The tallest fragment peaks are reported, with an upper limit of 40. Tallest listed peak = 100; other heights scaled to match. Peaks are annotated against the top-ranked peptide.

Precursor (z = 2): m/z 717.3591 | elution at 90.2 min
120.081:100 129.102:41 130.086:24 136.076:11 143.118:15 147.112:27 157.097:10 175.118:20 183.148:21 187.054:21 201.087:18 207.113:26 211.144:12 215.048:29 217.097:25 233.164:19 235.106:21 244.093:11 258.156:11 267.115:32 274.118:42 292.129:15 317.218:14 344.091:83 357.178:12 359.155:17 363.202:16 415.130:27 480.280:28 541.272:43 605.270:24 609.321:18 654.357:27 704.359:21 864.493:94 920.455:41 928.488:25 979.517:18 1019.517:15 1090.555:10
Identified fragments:
m/z 120.081: imm. F
m/z 175.118: y1
m/z 207.113: a2
m/z 217.097: b2-H2O
m/z 235.106: b2
m/z 258.156: y2-CH4SO
m/z 274.118: b3-H2O
m/z 292.129: b3
m/z 359.155: int SGVD
m/z 541.272: y5-CH4SO
m/z 605.270: y5
m/z 654.357: y6-CH4SO
m/z 864.493: y8-CH4SO
m/z 928.488: y8
m/z 979.517: y9-CH4SO
ID: FSGVDPILGPEM[Oxidation]R
P(correct): 90%
Mass error: +1.1 ppm
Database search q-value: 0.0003
Species: Proteus mirabilis
Observed mass: 1432.704 Da

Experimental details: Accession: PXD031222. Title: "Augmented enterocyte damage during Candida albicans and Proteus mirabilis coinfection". Species listed for the study: Candida albicans and Proteus mirabilis HI4320. Conditions of this sample: strain: HI4320; medium: KBM cell culture medium; treatment: none (unconditioned medium); time: 5 h. The digest was prepared with trypsin. Spectra from Q Exactive HF.